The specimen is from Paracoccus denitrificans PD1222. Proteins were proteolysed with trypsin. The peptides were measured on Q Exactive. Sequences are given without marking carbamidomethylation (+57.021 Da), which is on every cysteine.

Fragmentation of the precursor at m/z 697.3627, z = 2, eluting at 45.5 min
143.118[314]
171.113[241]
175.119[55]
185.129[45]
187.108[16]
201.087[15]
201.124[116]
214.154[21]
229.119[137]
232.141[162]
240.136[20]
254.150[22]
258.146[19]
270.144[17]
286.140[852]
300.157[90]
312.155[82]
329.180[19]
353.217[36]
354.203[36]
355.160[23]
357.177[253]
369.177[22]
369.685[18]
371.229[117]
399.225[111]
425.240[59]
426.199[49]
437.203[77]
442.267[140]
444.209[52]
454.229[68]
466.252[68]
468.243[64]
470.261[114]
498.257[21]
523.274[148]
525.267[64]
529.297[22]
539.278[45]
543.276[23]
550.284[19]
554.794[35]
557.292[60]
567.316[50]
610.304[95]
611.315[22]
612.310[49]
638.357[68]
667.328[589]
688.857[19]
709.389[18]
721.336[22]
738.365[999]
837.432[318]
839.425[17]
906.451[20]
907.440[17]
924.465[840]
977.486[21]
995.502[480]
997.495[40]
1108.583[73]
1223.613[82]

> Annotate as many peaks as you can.
143.118 [a2], 171.113 [b2], 175.119 [y1], 185.129 [LA internal], 187.108 [SV internal], 201.124 [ID-CO internal], 229.119 [ID internal], 232.141 [y2], 258.146 [a3], 286.140 [b3], 300.157 [DLA internal], 329.180 [ASVA internal], 369.685 [y8++], 371.229 [a4], 399.225 [b4], 442.267 [a5], 466.252 [y4], 470.261 [b5], 498.257 [y11++], 523.274 [y5], 529.297 [a6], 539.278 [b6-H2O], 554.794 [y12++], 557.292 [b6], 610.304 [y6], 612.310 [y13++], 638.357 [b7-H2O], 667.328 [y7], 709.389 [b8-H2O], 721.336 [y8-NH3], 738.365 [y8], 837.432 [y9], 906.451 [y10-H2O], 907.440 [y10-NH3], 924.465 [y10], 977.486 [y11-H2O], 995.502 [y11], 1108.583 [y12], 1223.613 [y13]

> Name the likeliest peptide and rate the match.
GIDLASVAGSGPHGR
Probability correct: 99%

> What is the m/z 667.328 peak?
The annotation at m/z 667.328 is y7, which stands for the last 7 residues (GSGPHGR), charge 1+.

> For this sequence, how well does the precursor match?
m/z calculated: 697.3628. Resulting error: -0.1 ppm.

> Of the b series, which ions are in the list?
b2, b3, b4, b5 and b6.

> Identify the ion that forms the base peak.
The ion observed at m/z 738.365 is y8. It represents the last 8 residues (AGSGPHGR), charge 1+.